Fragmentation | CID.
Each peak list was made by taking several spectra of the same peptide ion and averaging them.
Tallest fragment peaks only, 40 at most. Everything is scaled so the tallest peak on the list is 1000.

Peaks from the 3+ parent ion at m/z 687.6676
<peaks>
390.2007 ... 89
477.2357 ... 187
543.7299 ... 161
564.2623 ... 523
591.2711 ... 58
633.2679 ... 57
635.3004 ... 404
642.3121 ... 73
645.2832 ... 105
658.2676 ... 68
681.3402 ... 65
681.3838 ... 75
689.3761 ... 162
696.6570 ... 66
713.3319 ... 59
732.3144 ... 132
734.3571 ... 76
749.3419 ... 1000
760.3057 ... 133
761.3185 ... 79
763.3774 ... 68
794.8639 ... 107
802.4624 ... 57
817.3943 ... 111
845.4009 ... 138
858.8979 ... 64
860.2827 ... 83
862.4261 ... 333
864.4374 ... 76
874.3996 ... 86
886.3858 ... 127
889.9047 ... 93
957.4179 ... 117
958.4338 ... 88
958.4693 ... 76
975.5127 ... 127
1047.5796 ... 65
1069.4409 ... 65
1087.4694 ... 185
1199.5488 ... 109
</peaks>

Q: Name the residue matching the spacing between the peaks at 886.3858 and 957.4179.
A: Gap 71.0321: alanine (A), residue mass 71.0371.

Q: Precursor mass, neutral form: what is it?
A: Taking the proton mass 1.00728 off the m/z and then multiplying by 3 gives 2059.981 Da.

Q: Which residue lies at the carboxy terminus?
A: The residue is arginine (R).

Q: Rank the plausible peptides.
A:
1) ILWNDEDAEILNASSTNR - almost certain, 99%

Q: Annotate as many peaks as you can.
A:
ion	m/z
y(3)	390.2007
y(4)	477.2357
y(5)	564.2623
y(6)	635.3004
y(7)	749.3419
y(8)	862.4261
y(9)	975.5127
b(5)	642.3121
b(7)	886.3858
b(8)	957.4179
b(10)	1199.5488
y(7)-NH3	732.3144
y(8)-NH3	845.4009
y(9)-NH3	958.4693
b(9)-NH3	1069.4409
b(8) M+1	958.4338

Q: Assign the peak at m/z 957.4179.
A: That peak, m/z 957.4179, is b(8): the first 8 residues (ILWNDEDA), charge 1+.